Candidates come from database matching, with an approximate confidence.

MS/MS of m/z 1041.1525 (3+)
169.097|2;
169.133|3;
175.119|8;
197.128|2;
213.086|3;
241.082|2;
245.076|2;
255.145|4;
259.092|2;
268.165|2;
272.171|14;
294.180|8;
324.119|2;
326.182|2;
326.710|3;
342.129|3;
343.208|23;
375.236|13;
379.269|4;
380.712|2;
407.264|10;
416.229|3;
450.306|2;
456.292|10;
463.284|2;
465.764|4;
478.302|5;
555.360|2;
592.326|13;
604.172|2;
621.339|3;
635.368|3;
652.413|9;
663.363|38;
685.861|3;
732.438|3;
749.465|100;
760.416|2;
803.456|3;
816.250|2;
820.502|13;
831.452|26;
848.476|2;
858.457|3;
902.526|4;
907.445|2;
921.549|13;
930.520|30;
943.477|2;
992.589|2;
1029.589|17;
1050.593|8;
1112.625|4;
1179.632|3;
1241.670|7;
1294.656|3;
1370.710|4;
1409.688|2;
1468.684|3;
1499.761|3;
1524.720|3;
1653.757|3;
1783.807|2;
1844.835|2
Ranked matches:
- [+304.2071]-GTEAPAVVT[+79.9663]EEEDDDEETAPPVIAPR: 99%
Mods: a TMTpro tag on the N-terminus and phosphorylation on T9; Precursor mass error: +0.3 ppm; Residues whose order the peaks leave open: G1-T2, T9-E11
What each peak is:
169.097|2 int. AP;
169.133|3 int. PV-CO;
175.119|8 y1+;
197.128|2 int. PV;
213.086|3 unknown;
241.082|2 int. EE-H2O;
245.076|2 int. ED;
255.145|4 y2-NH3+;
259.092|2 int. EE;
268.165|2 int. PAV;
272.171|14 y2+;
294.180|8 int. PPV;
324.119|2 unknown;
326.182|2 y3-NH3+;
326.710|3 y6++;
342.129|3 unknown;
343.208|23 y3+;
375.236|13 y7++;
379.269|4 unknown;
380.712|2 unknown;
407.264|10 int. PPVI;
416.229|3 unknown;
450.306|2 unknown;
456.292|10 y4+;
463.284|2 b2+;
465.764|4 unknown;
478.302|5 int. PPVIA;
555.360|2 y5+;
592.326|13 b3+;
604.172|2 unknown;
621.339|3 unknown;
635.368|3 a4+;
652.413|9 y6+;
663.363|38 b4+;
685.861|3 unknown;
732.438|3 y7-NH3+;
749.465|100 y7+;
760.416|2 b5+;
803.456|3 a6+;
816.250|2 unknown;
820.502|13 y8+;
831.452|26 b6+;
848.476|2 unknown;
858.457|3 unknown;
902.526|4 a7+;
907.445|2 unknown;
921.549|13 y9+;
930.520|30 b7+;
943.477|2 unknown;
992.589|2 unknown;
1029.589|17 b8+;
1050.593|8 y10+;
1112.625|4 b9-H3PO4+;
1179.632|3 y11+;
1241.670|7 b10-H3PO4+;
1294.656|3 y12+;
1370.710|4 b11-H3PO4+;
1409.688|2 y13+;
1468.684|3 b11+;
1499.761|3 b12-H3PO4+;
1524.720|3 y14+;
1653.757|3 y15+;
1783.807|2 unknown;
1844.835|2 b15-H3PO4+

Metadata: The material is from Homo sapiens. Proteolytic enzyme: trypsin. Recorded with HCD fragmentation (instrument: Orbitrap Ascend).